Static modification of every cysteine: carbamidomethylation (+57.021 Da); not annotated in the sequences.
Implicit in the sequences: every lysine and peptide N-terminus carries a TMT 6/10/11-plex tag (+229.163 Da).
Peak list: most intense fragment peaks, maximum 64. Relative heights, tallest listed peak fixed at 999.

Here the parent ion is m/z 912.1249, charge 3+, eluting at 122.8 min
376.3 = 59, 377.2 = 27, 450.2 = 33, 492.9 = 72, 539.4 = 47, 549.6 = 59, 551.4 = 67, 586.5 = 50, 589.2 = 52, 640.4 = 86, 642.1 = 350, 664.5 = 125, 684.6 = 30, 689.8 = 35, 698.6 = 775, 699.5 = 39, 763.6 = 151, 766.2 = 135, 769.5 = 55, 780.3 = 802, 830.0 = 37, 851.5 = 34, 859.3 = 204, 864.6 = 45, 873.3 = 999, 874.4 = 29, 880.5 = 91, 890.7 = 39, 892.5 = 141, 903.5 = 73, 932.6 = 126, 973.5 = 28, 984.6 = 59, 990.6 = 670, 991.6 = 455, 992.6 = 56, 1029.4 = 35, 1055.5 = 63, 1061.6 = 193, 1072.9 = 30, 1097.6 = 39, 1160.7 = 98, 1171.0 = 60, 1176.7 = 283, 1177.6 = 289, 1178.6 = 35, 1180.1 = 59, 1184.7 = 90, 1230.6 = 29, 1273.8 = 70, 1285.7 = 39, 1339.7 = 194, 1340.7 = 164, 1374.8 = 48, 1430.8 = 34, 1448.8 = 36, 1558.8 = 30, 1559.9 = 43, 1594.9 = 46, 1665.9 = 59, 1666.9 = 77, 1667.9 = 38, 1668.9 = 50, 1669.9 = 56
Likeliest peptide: HSESNAELGQLYWPNTSTLTTR, probability 99%
PTMs: only the fixed ones
Calculated mass: 2733.3561 Da
Intensity explained: 62%
Bond coverage: 8 of 21
Source protein: Chromodomain-helicase-DNA-binding protein 7 (CHD7, Q9P2D1)
Organism: Homo sapiens
Measured neutral mass: 2733.353 Da
Stretches of unproven order: S2-E7, G9-Q10, P14-S17, T18-R22
What each peak is: 492.9 (b7 2+); 549.6 (b8 2+); 642.1 (b10 2+); 698.6 (b11 2+); 766.2 (b5-H2O); 780.3 (b12 2+); 873.3 (b13 2+); 973.5 (y9-NH3); 984.6 (b7); 990.6 (y9); 991.6 (y9 isotope); 1072.9 (b17 2+); 1097.6 (b8); 1176.7 (y10); 1184.7 (y21 2+); 1339.7 (y11); 1340.7 (y11 isotope); 1558.8 (b12)

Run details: Source species: Homo sapiens. Recorded for this sample: run type: fraction series; strain: Jurkat; material: cells; health: T-cell acute lymphoblastic leukemia cell line; time: 4 hours; tmt channels: vehicle (DMSO) x3, ALV1 1 µM, ALV2 1 µM; fraction: 22. The protease here was trypsin. Fragmentation: CID; instrument: Orbitrap Fusion Lumos. Expect fragment mass errors of up to 0.5 m/z.